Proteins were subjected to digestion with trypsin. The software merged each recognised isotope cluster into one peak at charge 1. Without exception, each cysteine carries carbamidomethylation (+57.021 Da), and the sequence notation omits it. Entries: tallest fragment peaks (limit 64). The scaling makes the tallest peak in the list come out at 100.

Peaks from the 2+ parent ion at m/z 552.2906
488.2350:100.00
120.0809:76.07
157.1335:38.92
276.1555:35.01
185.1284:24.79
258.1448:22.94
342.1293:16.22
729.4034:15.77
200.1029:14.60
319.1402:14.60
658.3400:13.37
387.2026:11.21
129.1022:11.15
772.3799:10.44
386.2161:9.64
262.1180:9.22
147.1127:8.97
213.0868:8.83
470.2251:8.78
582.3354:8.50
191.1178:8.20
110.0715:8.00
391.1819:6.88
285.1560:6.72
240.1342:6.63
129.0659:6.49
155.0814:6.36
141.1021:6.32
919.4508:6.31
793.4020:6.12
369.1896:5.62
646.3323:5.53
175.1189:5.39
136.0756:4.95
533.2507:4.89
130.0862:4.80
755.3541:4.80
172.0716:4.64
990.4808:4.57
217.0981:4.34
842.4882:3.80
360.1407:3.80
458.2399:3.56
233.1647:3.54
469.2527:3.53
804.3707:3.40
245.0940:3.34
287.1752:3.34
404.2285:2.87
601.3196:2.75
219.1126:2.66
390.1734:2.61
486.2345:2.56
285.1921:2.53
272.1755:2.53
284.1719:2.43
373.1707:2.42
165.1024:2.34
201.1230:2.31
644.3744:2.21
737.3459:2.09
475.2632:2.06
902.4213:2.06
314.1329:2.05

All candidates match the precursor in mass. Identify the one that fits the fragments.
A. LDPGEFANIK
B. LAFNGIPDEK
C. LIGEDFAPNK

B
Count the b and y ions that match: 2 for A, 10 for B and 2 for C.

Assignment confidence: secure
Marked peaks: imm. F = 120.0809, y1-H2O = 129.1022, y1-NH3 = 130.0862, y1 = 147.1127, a2 = 157.1335, int NG = 172.0716, b2 = 185.1284, int AF-CO = 191.1178, int PD = 213.0868, int AF = 219.1126, y2-H2O = 258.1448, int FN = 262.1180, y2 = 276.1555, int NGI = 285.1560, int FNG = 319.1402, int PDE = 342.1293, y3-H2O = 373.1707, y3 = 391.1819, y4-H2O = 470.2251, b5-NH3 = 486.2345, y4 = 488.2350, y5 = 601.3196, y6 = 658.3400, y7-NH3 = 755.3541, y7 = 772.3799, y8-NH3 = 902.4213, y8 = 919.4508, y9 = 990.4808